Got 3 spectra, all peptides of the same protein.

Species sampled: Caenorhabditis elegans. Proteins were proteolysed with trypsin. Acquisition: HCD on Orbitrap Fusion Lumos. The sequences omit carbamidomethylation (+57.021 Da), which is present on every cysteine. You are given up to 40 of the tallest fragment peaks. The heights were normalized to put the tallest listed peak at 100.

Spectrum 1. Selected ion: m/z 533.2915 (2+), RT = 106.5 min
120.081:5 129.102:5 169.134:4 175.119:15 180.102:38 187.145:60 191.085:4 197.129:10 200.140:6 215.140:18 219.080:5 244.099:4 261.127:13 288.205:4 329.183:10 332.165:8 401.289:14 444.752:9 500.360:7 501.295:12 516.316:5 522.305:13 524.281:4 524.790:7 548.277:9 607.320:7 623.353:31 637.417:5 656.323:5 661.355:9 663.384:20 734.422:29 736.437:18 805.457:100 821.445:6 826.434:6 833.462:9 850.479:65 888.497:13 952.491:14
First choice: IM(ox)AAFDIIR (prob. 0.99)
Annotated peaks:
120.081 5 imm(F)
129.102 5 ?
169.134 4 ?
175.119 15 y1
180.102 38 ?
187.145 60 ?
191.085 4 ?
197.129 10 b2-CH4SO
200.140 6 ?
215.140 18 ?
219.080 5 ?
244.099 4 ?
261.127 13 b2
288.205 4 y2
329.183 10 ?
332.165 8 b3
401.289 14 y3
444.752 9 ?
500.360 7 ?
501.295 12 precursor-CH4SO 2+
516.316 5 y4
522.305 13 ?
524.281 4 precursor-H2O 2+
524.790 7 ?
548.277 9 ?
607.320 7 ?
623.353 31 ?
637.417 5 ?
656.323 5 ?
661.355 9 ?
663.384 20 y5
734.422 29 y6
736.437 18 ?
805.457 100 y7
821.445 6 ?
826.434 6 ?
833.462 9 ?
850.479 65 ?
888.497 13 y8-CH4SO
952.491 14 y8

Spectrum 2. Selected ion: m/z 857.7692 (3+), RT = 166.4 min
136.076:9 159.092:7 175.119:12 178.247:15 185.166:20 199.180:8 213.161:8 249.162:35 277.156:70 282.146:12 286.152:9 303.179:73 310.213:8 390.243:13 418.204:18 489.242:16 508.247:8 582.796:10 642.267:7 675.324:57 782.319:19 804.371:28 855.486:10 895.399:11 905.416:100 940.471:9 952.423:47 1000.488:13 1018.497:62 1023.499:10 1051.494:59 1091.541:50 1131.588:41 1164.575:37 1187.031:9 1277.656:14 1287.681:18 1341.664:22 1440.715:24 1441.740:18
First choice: LYIPPSPEGGCLGVLLTEWADQR (prob. 0.99)
Annotated peaks:
136.076 9 imm(Y)
159.092 7 imm(W)
175.119 12 y1
178.247 15 ?
185.166 20 internal VL-CO
199.180 8 ?
213.161 8 internal VL
249.162 35 a2
277.156 70 b2
282.146 12 internal PPS
286.152 9 y2-NH3
303.179 73 y2
310.213 8 ?
390.243 13 b3
418.204 18 y3
489.242 16 y4
508.247 8 ?
582.796 10 ?
642.267 7 ?
675.324 57 y5
782.319 19 ?
804.371 28 y6
855.486 10 ?
895.399 11 ?
905.416 100 y7
940.471 9 ?
952.423 47 ?
1000.488 13 y8-H2O
1018.497 62 y8
1023.499 10 ?
1051.494 59 ?
1091.541 50 y20 2+
1131.588 41 y9
1164.575 37 ?
1187.031 9 ?
1277.656 14 ?
1287.681 18 y11
1341.664 22 b13
1440.715 24 b14
1441.740 18 ?

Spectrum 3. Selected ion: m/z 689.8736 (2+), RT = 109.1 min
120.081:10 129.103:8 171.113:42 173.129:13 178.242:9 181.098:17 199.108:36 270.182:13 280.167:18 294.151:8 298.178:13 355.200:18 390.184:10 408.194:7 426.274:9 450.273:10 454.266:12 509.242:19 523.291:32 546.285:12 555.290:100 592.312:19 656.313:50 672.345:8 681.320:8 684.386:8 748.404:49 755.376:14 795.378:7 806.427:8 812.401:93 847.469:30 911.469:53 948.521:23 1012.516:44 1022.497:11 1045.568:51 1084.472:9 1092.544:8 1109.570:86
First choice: LGVPTVGVFTNM(ox)K (prob. 0.99)
Annotated peaks:
120.081 10 imm(F)
129.103 8 y1-H2O
171.113 42 b2
173.129 13 ?
178.242 9 ?
181.098 17 internal PT-H2O
199.108 36 internal PT
270.182 13 b3
280.167 18 internal VPT-H2O
294.151 8 y2
298.178 13 internal VPT
355.200 18 internal GVPT
390.184 10 y3-H2O
408.194 7 y3
426.274 9 ?
450.273 10 b5-H2O
454.266 12 internal PTVGV
509.242 19 y4
523.291 32 y10-CH4SO 2+
546.285 12 y10-H2O 2+
555.290 100 y10 2+
592.312 19 y5-CH4SO
656.313 50 y5
672.345 8 ?
681.320 8 ?
684.386 8 ?
748.404 49 y7-CH4SO
755.376 14 y6
795.378 7 y7-NH3
806.427 8 ?
812.401 93 y7
847.469 30 y8-CH4SO
911.469 53 y8
948.521 23 y9-CH4SO
1012.516 44 y9
1022.497 11 ?
1045.568 51 y10-CH4SO
1084.472 9 ?
1092.544 8 y10-NH3
1109.570 86 y10

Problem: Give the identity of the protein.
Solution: Eukaryotic translation initiation factor 3 subunit B (eif-3.B, Q9XWI6).

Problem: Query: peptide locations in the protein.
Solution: LYIPPSPEGGCLGVLLTEWADQR (81-103), LGVPTVGVFTNMK (175-187), IMAAFDIIR (660-668).

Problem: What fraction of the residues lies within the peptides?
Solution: Covered residues: 45/725 (6%).